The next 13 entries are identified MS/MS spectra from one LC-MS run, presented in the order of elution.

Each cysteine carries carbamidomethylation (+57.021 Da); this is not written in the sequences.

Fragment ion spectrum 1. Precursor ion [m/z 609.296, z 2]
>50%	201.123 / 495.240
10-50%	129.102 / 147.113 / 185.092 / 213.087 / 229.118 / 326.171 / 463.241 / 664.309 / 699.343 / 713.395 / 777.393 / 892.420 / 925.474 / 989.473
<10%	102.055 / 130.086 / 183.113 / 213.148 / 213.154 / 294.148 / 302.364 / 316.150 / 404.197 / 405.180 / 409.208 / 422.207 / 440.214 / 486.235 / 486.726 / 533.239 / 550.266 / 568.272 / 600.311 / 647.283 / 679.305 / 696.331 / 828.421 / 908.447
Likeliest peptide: VEPDINQQM(ox)K, 0.99
Measured neutral mass: 1216.577 Da
Labelled peaks: E immonium at 102.055, y1-H2O at 129.102, y1-NH3 at 130.086, y1 at 147.113, int(PD-CO) at 185.092, a2 at 201.123, int(PD) at 213.087, b2 at 229.118, y2 at 294.148, b3 at 326.171, y3-H2O at 404.197, y3-NH3 at 405.180, y3 at 422.207, int(PDIN) at 440.214, y8-CH4SO^2 at 463.241, y8-H2O^2 at 486.235, y8-NH3^2 at 486.726, y8^2 at 495.240, y4-NH3 at 533.239, y4 at 550.266, int(PDINQ) at 568.272, y5-CH4SO at 600.311, y5-NH3 at 647.283, y5 at 664.309, int(PDINQQ) at 696.331, y6-CH4SO at 713.395, y6 at 777.393, y7-CH4SO at 828.421, y7 at 892.420, y8-CH4SO at 925.474, y8 at 989.473

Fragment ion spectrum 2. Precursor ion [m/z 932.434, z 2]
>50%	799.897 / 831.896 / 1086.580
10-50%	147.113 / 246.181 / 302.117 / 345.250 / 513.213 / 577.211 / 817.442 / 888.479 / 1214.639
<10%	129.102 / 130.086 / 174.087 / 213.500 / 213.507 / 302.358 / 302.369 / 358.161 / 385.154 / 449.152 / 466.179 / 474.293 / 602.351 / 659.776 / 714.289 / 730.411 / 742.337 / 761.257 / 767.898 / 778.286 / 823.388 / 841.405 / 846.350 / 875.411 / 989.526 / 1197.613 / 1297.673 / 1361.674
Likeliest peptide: NSPGM(ox)M(ox)QPTASQQEVVK, 0.98
Measured neutral mass: 1862.853 Da
Labelled peaks: y1-H2O at 129.102, y1-NH3 at 130.086, y1 at 147.113, a2 at 174.087, y2 at 246.181, int(PGM(ox)) at 302.117, y3 at 345.250, int(PGM(ox)M(ox)) at 449.152, y4 at 474.293, int(PGM(ox)M(ox)Q) at 577.211, y5 at 602.351, b7-CH4SO at 714.289, y6 at 730.411, b7-NH3 at 761.257, b7 at 778.286, y15-CH4SO^2 at 799.897, y7 at 817.442, y15-NH3^2 at 823.388, y15^2 at 831.896, y16^2 at 875.411, y8 at 888.479, y9 at 989.526, y10 at 1086.580, y11-NH3 at 1197.613, y11 at 1214.639, y12-CH4SO at 1297.673, y12 at 1361.674

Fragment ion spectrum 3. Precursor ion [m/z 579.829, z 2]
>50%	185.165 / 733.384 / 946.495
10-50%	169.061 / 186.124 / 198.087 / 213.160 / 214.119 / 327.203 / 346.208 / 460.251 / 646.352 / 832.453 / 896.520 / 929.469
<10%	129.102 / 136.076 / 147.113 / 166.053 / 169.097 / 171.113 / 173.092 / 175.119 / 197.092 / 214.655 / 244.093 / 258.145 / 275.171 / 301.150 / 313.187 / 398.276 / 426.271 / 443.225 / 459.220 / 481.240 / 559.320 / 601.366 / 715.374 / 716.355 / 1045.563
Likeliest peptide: IVNVSSVNAQK, 0.99
Measured neutral mass: 1157.643 Da
Labelled peaks: y1-H2O at 129.102, y1 at 147.113, a2 at 185.165, int(VN-CO) at 186.124, b2 at 213.160, int(VN) at 214.119, y2-NH3 at 258.145, y2 at 275.171, int(NVS) at 301.150, int(VNV) at 313.187, b3 at 327.203, y3 at 346.208, a4 at 398.276, b4 at 426.271, y4-NH3 at 443.225, y4 at 460.251, y5 at 559.320, y6 at 646.352, y7-H2O at 715.374, y7-NH3 at 716.355, y7 at 733.384, y8 at 832.453, y9-NH3 at 929.469, y9 at 946.495, y10 at 1045.563

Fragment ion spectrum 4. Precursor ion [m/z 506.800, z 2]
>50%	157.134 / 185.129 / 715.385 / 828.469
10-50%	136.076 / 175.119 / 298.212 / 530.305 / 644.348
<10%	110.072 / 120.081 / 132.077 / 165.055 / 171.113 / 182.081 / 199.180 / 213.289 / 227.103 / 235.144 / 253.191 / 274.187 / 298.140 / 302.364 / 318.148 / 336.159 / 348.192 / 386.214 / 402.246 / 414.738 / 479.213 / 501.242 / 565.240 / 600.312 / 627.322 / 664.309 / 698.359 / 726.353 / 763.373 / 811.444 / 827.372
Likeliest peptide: AILANQQVR, 0.99
Measured neutral mass: 1011.585 Da
Labelled peaks: a2 at 157.134, y1 at 175.119, b2 at 185.129, y2 at 274.187, b3 at 298.212, y3 at 402.246, y7^2 at 414.738, y4 at 530.305, y5-NH3 at 627.322, y5 at 644.348, y6-NH3 at 698.359, y6 at 715.385, y7-NH3 at 811.444, y7 at 828.469

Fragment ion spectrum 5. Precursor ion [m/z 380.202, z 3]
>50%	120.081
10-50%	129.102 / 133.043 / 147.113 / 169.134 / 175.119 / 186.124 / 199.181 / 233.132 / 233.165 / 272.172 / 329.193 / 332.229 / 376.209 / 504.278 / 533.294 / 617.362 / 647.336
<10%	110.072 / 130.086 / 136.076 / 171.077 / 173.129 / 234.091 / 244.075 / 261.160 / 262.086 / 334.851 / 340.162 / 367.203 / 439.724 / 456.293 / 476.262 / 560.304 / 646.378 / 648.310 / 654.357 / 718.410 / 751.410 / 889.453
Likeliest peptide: FICTLGDGKK, 0.99
Measured neutral mass: 1137.584 Da
Labelled peaks: F immonium at 120.081, y1-H2O at 129.102, y1-NH3 at 130.086, C(cam) immonium at 133.043, y1 at 147.113, int(GK) at 186.124, a2 at 233.165, int(CT-CO) at 234.091, int(CT-H2O) at 244.075, b2 at 261.160, int(CT) at 262.086, y3 at 332.229, y8^2 at 439.724, y5 at 504.278, y6 at 617.362, y7 at 718.410

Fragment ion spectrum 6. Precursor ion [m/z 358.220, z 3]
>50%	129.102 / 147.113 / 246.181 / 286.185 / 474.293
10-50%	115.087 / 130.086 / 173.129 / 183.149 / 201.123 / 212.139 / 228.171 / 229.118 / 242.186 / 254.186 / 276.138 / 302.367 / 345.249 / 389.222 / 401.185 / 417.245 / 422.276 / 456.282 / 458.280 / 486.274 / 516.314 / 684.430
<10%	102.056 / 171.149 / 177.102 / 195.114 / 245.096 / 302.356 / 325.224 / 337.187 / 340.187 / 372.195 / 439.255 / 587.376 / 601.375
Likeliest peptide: LKM(ox)PIEVVK, 0.99
Measured neutral mass: 1071.638 Da
Labelled peaks: E immonium at 102.056, y1-H2O at 129.102, y1-NH3 at 130.086, y1 at 147.113, y3^2 at 173.129, b3^2 at 195.114, int(EV-CO) at 201.123, y2-H2O at 228.171, int(EV) at 229.118, b2 at 242.186, int(M(ox)P) at 245.096, y2 at 246.181, int(KM(ox)) at 276.138, b3-CH4SO at 325.224, int(PIE) at 340.187, y3 at 345.249, b3-NH3 at 372.195, b3 at 389.222, b4-CH4SO at 422.276, int(PIEV) at 439.255, y4-H2O at 456.282, a4 at 458.280, y4 at 474.293, b4 at 486.274, y5 at 587.376, y6 at 684.430

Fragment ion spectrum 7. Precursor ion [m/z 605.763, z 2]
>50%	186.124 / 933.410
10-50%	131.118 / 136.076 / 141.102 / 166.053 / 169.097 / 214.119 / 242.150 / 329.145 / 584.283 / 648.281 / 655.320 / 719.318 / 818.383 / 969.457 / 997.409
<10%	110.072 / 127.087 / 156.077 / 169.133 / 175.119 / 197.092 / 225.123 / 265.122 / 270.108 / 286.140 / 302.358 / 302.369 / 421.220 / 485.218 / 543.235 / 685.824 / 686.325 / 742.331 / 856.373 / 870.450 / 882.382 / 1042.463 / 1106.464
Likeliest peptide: NVDYAYYM(ox)R, 0.99
Measured neutral mass: 1209.511 Da
Labelled peaks: Y immonium at 136.076, y1 at 175.119, a2 at 186.124, b2-NH3 at 197.092, b2 at 214.119, b3 at 329.145, y3-CH4SO at 421.220, y3 at 485.218, y4-CH4SO at 584.283, y4 at 648.281, y5-CH4SO at 655.320, y5 at 719.318, y6-CH4SO at 818.383, y6 at 882.382, y7-CH4SO at 933.410, y7 at 997.409

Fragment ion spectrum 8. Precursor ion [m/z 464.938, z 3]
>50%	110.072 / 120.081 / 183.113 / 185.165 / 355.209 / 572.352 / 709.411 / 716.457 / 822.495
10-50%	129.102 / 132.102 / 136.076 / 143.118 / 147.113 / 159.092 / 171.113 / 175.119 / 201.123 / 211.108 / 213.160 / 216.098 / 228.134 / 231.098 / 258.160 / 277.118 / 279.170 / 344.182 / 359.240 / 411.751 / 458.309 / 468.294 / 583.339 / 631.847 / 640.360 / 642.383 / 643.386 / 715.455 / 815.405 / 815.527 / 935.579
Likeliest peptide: LNTELLHNVALR, 0.99
Measured neutral mass: 1391.792 Da
Labelled peaks: H immonium at 110.072, int(VA-CO) at 143.118, int(VA) at 171.113, y1 at 175.119, b2-NH3 at 211.108, int(NT) at 216.098, b2 at 228.134, int(TE) at 231.098, int(TEL) at 344.182, y6^2 at 355.209, y3 at 359.240, y7^2 at 411.751, y4 at 458.309, y8^2 at 468.294, y5 at 572.352, y10^2 at 583.339, y11-NH3^2 at 631.847, y11^2 at 640.360, y6 at 709.411, y7 at 822.495, y8 at 935.579

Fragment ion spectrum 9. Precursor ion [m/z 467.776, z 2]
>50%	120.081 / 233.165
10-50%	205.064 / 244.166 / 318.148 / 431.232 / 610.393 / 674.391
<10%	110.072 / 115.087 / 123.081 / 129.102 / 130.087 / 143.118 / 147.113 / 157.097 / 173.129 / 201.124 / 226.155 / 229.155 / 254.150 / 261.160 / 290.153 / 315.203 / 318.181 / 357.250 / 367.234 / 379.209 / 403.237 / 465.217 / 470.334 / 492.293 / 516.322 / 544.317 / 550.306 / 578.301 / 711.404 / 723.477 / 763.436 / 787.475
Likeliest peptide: FLGM(ox)IIPK, 0.99
Measured neutral mass: 933.537 Da
Labelled peaks: F immonium at 120.081, y1-H2O at 129.102, y1-NH3 at 130.087, y1 at 147.113, int(GM(ox)) at 205.064, y2-H2O at 226.155, a2 at 233.165, y2 at 244.166, b2 at 261.160, int(LGM(ox)) at 318.148, b3 at 318.181, y3 at 357.250, int(LGM(ox)I) at 431.232, b4 at 465.217, y4 at 470.334, a5 at 550.306, b5 at 578.301, y6-CH4SO at 610.393, y6 at 674.391, y7-CH4SO at 723.477, y7 at 787.475

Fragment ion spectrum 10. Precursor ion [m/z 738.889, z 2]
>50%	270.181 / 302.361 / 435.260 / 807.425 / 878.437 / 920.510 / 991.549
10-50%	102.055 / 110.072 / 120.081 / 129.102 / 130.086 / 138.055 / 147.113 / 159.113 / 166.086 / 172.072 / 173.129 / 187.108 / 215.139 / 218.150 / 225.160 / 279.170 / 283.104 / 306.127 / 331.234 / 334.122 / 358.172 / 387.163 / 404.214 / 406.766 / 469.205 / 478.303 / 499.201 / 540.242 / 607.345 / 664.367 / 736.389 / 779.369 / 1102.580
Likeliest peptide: VSGNQALAEEFLAK, 0.99
Measured neutral mass: 1475.763 Da
Labelled peaks: E immonium at 102.055, F immonium at 120.081, y1-H2O at 129.102, y1-NH3 at 130.086, y1 at 147.113, a2 at 159.113, int(GN) at 172.072, b2 at 187.108, y2 at 218.150, y3 at 331.234, b4 at 358.172, int(SGNQ) at 387.163, y7^2 at 404.214, b5-NH3 at 469.205, y4 at 478.303, b6-NH3 at 540.242, y5 at 607.345, y6 at 736.389, y7 at 807.425, y8 at 920.510, y9 at 991.549, y10-NH3 at 1102.580

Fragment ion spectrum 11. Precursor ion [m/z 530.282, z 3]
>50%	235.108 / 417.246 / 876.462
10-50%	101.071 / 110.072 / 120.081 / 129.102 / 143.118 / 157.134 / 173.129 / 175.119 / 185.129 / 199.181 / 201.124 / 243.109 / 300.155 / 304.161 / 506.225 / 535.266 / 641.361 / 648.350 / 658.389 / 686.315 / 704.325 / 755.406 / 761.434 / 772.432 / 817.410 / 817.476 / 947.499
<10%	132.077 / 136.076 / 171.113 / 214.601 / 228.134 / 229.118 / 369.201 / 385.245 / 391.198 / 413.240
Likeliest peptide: DFKDPTLNQLIER, 0.99
Measured neutral mass: 1587.824 Da
Labelled peaks: Q immonium at 101.071, F immonium at 120.081, y1 at 175.119, int(LN) at 228.134, a2 at 235.108, int(NQ) at 243.109, y2 at 304.161, b3 at 391.198, y3 at 417.246, b4 at 506.225, y5-NH3 at 641.361, y5 at 658.389, b6-H2O at 686.315, b6 at 704.325, y6-NH3 at 755.406, y6 at 772.432, b7 at 817.410

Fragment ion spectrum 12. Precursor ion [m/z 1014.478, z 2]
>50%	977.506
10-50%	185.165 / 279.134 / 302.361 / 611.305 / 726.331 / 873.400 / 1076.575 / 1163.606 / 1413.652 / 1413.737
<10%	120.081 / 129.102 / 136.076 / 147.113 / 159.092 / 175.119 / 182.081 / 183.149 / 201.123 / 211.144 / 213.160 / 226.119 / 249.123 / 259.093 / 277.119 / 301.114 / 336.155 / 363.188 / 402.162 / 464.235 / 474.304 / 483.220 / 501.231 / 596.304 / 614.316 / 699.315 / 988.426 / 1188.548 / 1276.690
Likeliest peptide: EFEEGCLSVPGAYDTVVR, 0.90
Measured neutral mass: 2026.941 Da
Labelled peaks: F immonium at 120.081, Y immonium at 136.076, y1 at 175.119, int(LS) at 201.123, int(PGA) at 226.119, a2 at 249.123, int(EE) at 259.093, b2 at 277.119, y4 at 474.304, y9 at 977.506, y10 at 1076.575, y11 at 1163.606, y12 at 1276.690

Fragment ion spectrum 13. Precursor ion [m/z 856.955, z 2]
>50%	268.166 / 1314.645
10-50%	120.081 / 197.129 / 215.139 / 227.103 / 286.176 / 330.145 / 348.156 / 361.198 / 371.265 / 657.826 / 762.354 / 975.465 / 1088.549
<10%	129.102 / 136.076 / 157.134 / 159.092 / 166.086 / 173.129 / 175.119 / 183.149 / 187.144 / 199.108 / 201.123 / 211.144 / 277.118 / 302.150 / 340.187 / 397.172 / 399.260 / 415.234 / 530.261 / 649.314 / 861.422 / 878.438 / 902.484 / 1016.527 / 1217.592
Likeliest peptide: ITALPELNVNSAEWR, 0.99
Measured neutral mass: 1711.895 Da
Labelled peaks: W immonium at 159.092, y1 at 175.119, int(LP-CO) at 183.149, a2 at 187.144, b2-H2O at 197.129, int(PE-CO) at 199.108, int(LP) at 211.144, b2 at 215.139, int(PE) at 227.103, b3-H2O at 268.166, b3 at 286.176, int(LPE) at 340.187, y2 at 361.198, a4 at 371.265, b4 at 399.260, y11-NH3^2 at 649.314, y11^2 at 657.826, y6 at 762.354, y7 at 861.422, y8 at 975.465, y9 at 1088.549, y10 at 1217.592, y11 at 1314.645

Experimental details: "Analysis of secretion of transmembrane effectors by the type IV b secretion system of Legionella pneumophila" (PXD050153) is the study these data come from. Derived from Legionella pneumophila. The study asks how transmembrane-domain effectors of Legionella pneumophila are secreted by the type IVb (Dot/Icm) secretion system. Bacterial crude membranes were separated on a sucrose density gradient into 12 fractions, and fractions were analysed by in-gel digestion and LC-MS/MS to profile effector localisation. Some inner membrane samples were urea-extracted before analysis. Digestion protease: trypsin. Acquired on Q Exactive with HCD.